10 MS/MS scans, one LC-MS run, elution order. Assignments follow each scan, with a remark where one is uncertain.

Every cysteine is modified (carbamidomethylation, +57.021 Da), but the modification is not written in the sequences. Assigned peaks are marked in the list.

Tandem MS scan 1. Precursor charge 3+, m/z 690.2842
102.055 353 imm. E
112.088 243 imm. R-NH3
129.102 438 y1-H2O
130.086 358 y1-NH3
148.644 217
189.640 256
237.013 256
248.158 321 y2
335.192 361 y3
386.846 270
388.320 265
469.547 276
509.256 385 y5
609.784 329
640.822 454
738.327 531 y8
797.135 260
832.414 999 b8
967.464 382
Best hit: SSLRETTGSES[Phospho]DGGDSSSTK via the M+1 peak
Est. probability: 45%
Other contenders: SSLRETTGS[Phospho]ESDGGDSSSTK via the M+1 peak (confidence 25%); SS[Phospho]LRETTGSESDGGDSSSTK via the M+1 peak (confidence 5%); S[Phospho]SLRETTGSESDGGDSSSTK via the M+1 peak (confidence 5%)
The site of the modification is ambiguous.

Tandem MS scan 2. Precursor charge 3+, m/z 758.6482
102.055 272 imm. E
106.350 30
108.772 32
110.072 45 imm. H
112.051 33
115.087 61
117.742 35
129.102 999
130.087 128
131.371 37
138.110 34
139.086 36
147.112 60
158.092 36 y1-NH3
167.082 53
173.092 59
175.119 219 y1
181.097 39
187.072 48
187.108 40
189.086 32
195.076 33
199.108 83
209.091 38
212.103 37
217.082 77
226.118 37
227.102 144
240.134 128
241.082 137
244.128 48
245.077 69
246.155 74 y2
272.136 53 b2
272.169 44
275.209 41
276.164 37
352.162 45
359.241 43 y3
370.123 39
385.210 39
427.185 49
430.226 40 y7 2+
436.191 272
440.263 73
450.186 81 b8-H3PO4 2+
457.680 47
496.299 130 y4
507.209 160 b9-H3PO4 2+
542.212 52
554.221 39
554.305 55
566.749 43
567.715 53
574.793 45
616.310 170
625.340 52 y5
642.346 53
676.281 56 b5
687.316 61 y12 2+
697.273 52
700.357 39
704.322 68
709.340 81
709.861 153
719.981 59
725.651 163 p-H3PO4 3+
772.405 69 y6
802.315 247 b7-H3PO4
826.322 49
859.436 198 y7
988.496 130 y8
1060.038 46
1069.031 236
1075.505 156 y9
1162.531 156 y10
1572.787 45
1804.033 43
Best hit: RDQM[Oxidation]EGS[Phospho]PNSSESFEHIAR via the M+1 peak
Est. probability: 99%
Modifications: oxidation on M4 and phosphorylation on S7; Calculated mass: 2271.9216 Da; Intensity explained: 34%

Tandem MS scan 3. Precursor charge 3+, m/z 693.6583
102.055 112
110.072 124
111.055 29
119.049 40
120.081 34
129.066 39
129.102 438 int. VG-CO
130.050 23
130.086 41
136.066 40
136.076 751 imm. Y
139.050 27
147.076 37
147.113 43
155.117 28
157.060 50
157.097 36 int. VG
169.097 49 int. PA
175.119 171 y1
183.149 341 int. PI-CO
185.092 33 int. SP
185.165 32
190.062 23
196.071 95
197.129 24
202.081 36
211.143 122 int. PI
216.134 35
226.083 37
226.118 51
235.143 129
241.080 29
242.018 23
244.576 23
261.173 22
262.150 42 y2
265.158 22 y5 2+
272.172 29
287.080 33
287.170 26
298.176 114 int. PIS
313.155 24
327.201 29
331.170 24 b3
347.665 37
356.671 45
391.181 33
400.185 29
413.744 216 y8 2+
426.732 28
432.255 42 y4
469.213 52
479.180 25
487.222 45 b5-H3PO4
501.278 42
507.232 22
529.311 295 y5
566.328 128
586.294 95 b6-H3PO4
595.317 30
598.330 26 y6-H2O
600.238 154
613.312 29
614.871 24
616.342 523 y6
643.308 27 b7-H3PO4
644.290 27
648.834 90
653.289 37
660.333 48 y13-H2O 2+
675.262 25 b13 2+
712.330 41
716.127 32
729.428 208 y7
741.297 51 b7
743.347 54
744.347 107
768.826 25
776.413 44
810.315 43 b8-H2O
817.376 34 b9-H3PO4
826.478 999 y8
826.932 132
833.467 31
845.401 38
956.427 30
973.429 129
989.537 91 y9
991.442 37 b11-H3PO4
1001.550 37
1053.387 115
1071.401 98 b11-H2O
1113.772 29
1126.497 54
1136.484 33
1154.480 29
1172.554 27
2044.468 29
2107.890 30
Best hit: SRSSS[Phospho]VGSSSSYPISPAVSR via the M+1 peak
Est. probability: 45%
Other contenders: SRSS[Phospho]SVGSSSSYPISPAVSR via the M+1 peak (confidence 40%); S[Phospho]RSSSVGSSSSYPISPAVSR via the M+1 peak (confidence 5%); SRS[Phospho]SSVGSSSSYPISPAVSR via the M+1 peak (confidence 5%)
The site of the modification is ambiguous.

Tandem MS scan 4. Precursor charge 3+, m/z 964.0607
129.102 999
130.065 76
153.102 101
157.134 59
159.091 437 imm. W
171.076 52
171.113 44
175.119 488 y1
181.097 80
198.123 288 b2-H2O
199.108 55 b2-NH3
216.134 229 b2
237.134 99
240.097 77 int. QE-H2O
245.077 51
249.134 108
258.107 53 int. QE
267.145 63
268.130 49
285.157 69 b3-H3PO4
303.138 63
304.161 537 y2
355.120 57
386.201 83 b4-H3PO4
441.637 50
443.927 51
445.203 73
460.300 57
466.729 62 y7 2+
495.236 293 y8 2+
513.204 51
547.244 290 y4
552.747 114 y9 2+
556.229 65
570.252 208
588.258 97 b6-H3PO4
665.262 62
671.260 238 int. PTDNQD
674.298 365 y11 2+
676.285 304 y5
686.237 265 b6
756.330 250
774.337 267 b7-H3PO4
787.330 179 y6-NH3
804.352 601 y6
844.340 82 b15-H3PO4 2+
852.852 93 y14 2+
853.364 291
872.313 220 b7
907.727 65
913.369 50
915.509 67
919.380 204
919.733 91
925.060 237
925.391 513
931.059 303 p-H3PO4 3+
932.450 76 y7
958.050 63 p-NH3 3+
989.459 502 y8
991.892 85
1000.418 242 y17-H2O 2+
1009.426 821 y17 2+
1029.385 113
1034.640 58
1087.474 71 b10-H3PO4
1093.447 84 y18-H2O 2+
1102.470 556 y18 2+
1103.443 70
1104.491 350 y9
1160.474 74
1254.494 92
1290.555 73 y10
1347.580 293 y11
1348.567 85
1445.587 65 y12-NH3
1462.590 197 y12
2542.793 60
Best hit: KSS[Phospho]TSDWPTDNQDGWDGKQENEER via the M+1 peak
Est. probability: 60%
Other contenders: KSSTS[Phospho]DWPTDNQDGWDGKQENEER via the M+1 peak (confidence 15%); KSST[Phospho]SDWPTDNQDGWDGKQENEER via the M+1 peak (confidence 15%)
The site of the modification is ambiguous.

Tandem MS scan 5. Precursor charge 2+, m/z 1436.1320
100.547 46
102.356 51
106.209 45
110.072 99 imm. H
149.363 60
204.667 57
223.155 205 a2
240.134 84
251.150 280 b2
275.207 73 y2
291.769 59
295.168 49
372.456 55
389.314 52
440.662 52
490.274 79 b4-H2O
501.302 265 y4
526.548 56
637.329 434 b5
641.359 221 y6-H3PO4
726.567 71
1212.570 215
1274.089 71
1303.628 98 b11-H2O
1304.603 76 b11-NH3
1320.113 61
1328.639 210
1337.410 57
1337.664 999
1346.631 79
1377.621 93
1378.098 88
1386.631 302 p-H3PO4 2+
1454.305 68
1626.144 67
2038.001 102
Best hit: HIKEEPLSEEEPCTS[Phospho]TAIAS[Phospho]PEKK via the M+1 peak
Est. probability: 20%
Other contenders: HIKEEPLS[Phospho]EEEPCTSTAIAS[Phospho]PEKK via the M+1 peak (confidence 15%); HIKEEPLSEEEPCT[Phospho]STAIAS[Phospho]PEKK via the M+1 peak (confidence 10%); HIKEEPLSEEEPCTST[Phospho]AIAS[Phospho]PEKK via the M+1 peak (confidence 10%)
The site of the modification is ambiguous.

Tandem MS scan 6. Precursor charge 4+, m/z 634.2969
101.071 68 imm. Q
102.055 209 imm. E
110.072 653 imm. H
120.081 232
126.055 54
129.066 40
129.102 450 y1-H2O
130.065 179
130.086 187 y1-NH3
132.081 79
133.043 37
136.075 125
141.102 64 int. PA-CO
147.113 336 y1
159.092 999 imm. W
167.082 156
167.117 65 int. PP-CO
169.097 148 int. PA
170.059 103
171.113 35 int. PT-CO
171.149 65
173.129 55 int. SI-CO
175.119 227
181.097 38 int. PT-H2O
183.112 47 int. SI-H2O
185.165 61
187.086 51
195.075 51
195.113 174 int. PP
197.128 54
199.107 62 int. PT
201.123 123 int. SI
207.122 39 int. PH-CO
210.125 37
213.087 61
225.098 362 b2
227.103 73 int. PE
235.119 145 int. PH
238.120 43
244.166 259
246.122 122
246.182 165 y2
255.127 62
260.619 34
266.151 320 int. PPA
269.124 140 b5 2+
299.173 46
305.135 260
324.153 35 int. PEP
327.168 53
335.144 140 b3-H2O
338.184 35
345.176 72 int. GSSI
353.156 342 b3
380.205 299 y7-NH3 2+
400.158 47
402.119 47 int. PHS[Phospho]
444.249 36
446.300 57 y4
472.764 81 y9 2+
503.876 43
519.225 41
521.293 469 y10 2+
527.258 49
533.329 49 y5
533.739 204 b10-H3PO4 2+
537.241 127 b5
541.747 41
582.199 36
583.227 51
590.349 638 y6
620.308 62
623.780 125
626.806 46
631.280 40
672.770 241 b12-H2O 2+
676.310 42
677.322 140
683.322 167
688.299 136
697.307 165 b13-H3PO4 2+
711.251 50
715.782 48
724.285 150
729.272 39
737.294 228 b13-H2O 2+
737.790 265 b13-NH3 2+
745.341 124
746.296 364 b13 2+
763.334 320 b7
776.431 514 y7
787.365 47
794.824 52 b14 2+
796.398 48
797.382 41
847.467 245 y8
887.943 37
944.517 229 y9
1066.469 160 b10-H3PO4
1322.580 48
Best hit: HSQPSPEPHS[Phospho]PTEPPAWGSSIVK via the M+2 peak
Est. probability: 98%
Modifications: phosphorylation on S10; Calculated mass: 2531.1482 Da; Intensity explained: 71%

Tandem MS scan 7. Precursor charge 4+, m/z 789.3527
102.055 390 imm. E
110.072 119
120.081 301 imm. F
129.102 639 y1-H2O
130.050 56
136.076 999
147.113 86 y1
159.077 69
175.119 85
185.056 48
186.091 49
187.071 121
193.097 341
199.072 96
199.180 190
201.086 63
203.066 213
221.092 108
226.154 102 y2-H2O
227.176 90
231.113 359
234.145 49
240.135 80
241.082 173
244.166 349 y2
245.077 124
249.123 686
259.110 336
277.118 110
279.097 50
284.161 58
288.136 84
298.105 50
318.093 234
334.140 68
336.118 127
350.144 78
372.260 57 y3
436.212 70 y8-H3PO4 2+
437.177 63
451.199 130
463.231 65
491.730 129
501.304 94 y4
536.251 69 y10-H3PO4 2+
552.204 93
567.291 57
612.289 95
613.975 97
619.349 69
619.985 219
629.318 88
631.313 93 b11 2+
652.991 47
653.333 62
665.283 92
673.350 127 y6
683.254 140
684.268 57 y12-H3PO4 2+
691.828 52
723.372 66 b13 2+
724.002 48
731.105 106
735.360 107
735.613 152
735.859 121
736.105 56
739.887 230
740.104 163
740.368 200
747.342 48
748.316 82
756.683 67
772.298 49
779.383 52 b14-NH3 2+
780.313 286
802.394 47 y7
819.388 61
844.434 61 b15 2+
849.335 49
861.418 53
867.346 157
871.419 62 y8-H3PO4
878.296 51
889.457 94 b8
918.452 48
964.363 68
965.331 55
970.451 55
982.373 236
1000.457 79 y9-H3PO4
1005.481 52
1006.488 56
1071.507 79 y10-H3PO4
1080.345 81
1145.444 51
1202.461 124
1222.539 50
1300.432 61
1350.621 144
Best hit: QTRPFSATKDELAELS[Phospho]EAES[Phospho]EGDEKPK via the M+2 peak
Est. probability: 90%
Modifications: phosphorylation on S16 and phosphorylation on S20; Calculated mass: 3151.3636 Da; Intensity explained: 23%

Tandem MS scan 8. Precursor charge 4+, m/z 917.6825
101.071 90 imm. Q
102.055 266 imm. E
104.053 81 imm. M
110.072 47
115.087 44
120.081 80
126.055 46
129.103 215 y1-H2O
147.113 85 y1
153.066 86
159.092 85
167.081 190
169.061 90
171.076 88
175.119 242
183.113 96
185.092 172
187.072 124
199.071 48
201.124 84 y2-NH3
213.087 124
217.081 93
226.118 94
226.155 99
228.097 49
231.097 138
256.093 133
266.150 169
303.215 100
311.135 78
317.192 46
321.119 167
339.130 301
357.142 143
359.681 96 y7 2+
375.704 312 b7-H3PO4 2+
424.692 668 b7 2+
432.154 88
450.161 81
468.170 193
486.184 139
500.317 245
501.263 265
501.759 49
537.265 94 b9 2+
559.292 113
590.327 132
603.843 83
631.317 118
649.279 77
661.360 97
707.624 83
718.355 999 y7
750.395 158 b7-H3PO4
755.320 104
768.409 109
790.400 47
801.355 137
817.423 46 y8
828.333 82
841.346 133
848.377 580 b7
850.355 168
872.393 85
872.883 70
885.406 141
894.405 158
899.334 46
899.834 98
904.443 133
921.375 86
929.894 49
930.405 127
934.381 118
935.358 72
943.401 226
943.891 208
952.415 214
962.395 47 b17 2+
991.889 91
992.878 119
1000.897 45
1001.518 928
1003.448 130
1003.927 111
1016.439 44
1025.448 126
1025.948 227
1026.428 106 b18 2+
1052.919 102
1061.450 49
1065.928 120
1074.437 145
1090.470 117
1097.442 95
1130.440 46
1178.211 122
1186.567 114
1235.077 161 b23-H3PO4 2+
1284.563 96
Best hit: RRVS[Phospho]GPDPKPGSNCS[Phospho]PAQSVLSEVPSVPTNGMAK via the M+1 peak
Est. probability: 70%
Other contenders: RRVS[Phospho]GPDPKPGS[Phospho]NCSPAQSVLSEVPSVPTNGMAK via the M+1 peak (confidence 20%)
The site of the modification is ambiguous.

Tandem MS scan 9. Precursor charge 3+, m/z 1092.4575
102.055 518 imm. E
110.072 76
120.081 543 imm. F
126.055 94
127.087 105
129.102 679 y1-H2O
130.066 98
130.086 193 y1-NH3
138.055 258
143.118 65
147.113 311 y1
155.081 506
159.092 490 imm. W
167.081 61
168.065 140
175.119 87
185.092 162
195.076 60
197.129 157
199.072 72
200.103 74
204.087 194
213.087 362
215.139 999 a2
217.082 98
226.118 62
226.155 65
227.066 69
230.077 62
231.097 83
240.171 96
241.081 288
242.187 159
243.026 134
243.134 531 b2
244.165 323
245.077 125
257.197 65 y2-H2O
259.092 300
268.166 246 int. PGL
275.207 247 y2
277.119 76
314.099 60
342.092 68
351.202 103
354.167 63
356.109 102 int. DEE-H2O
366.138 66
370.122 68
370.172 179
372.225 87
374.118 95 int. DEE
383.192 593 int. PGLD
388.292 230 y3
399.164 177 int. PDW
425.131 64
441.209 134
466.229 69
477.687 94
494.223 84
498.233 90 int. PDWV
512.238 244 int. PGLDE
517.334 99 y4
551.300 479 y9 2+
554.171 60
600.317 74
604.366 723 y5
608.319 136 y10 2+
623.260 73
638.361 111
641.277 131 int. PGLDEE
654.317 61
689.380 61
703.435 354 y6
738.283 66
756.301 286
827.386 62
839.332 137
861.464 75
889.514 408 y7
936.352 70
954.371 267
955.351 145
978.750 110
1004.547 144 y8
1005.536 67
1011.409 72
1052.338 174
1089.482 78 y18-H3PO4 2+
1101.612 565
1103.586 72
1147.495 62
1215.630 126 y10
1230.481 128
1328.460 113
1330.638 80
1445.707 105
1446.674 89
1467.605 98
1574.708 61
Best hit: LEPGLDEEDT[Phospho]DFEEEDDNPDWVSELKK via the M+2 peak
Est. probability: 98%
Modifications: phosphorylation on T10; Calculated mass: 3272.3446 Da; Intensity explained: 50%

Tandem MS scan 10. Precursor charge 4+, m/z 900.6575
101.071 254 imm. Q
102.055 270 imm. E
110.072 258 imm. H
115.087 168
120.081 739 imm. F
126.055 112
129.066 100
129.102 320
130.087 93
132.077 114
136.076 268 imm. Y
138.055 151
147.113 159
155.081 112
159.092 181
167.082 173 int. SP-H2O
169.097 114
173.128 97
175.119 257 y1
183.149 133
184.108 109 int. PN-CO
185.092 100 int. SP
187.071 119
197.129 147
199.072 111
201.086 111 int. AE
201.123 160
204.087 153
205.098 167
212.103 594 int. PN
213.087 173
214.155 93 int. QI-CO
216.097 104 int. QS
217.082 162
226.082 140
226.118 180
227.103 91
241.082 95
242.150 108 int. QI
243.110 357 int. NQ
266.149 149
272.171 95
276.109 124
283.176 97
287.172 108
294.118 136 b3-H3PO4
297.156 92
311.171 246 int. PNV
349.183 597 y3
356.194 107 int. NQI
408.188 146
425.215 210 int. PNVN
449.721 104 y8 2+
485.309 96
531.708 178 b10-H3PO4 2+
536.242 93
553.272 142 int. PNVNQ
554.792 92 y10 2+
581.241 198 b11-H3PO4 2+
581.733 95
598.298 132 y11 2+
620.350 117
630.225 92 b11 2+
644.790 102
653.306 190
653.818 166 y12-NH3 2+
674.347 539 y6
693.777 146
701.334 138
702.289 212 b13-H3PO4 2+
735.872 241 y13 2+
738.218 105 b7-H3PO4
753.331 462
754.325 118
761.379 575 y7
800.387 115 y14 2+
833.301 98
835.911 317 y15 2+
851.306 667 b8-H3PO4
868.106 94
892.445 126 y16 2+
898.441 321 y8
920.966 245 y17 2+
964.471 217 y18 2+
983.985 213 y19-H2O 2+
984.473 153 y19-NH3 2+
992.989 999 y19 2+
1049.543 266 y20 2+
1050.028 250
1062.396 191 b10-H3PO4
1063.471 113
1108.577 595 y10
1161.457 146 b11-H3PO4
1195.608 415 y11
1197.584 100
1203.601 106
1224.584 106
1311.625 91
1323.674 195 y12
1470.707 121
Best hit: SS[Phospho]HYGGS[Phospho]LPNVNQIGSGLAEFQSPLHSPLDSSR via the M+1 peak
Est. probability: 40%
Other contenders: S[Phospho]SHYGGS[Phospho]LPNVNQIGSGLAEFQSPLHSPLDSSR via the M+1 peak (confidence 30%); SSHY[Phospho]GGS[Phospho]LPNVNQIGSGLAEFQSPLHSPLDSSR via the M+1 peak (confidence 10%); S[Phospho]SHY[Phospho]GGSLPNVNQIGSGLAEFQSPLHSPLDSSR via the M+1 peak (confidence 5%)
The site of the modification is ambiguous.

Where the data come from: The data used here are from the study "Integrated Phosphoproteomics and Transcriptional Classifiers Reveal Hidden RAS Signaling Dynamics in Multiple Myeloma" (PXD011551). The sample material stems from Homo sapiens. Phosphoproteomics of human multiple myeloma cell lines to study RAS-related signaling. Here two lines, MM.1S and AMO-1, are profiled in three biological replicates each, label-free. Conditions of this sample: health: multiple myeloma; strain: AMO-1; extract: phosphopeptide enrichment (Fe3+-IMAC). Peptides were generated by digestion with trypsin. Instrument: Q Exactive Plus (fragmentation by HCD).